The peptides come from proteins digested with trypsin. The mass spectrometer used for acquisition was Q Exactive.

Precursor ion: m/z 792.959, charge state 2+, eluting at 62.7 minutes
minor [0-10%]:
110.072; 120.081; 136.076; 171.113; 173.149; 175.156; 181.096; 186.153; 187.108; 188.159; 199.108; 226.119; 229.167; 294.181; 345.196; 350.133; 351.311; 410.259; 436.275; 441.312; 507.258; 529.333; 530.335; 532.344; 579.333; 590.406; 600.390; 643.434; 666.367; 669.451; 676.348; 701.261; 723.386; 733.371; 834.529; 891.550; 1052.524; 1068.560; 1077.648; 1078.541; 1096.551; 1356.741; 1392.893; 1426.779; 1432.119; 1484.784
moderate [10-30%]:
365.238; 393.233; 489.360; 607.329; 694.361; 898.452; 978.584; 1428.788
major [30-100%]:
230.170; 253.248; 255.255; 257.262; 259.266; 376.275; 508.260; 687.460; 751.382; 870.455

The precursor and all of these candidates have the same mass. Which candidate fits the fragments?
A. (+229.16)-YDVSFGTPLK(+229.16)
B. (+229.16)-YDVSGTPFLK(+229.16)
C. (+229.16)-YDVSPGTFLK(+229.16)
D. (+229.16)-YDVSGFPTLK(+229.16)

(D)
The counts of b and y ions that match are 12 for A, 12 for B, 10 for C and 15 for D.

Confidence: confident, 99%
Peak assignments: 376.28 = y1 +K(+229.16), 489.36 = y2 +L, 590.41 = y3 +T, 687.46 = y4 +P, 834.53 = y5 +F, 891.55 = y6 +G, 978.58 = y7 +S, 1077.65 = y8 +V, 393.23 = b1 +(+229.16)-Y, 508.26 = b2 +D, 607.33 = b3 +V, 694.36 = b4 +S, 751.38 = b5 +G, 898.45 = b6 +F, 1096.55 = b8 +PT, 669.45 = y4-18, 676.35 = b4-18, 733.37 = b5-18, 1078.54 = b8-18, 365.24 = a1, 579.33 = a3, 666.37 = a4, 723.39 = a5, 870.46 = a6, 1068.56 = a8, 120.08 = imm F, 136.08 = imm Y, 230.17 = intact tag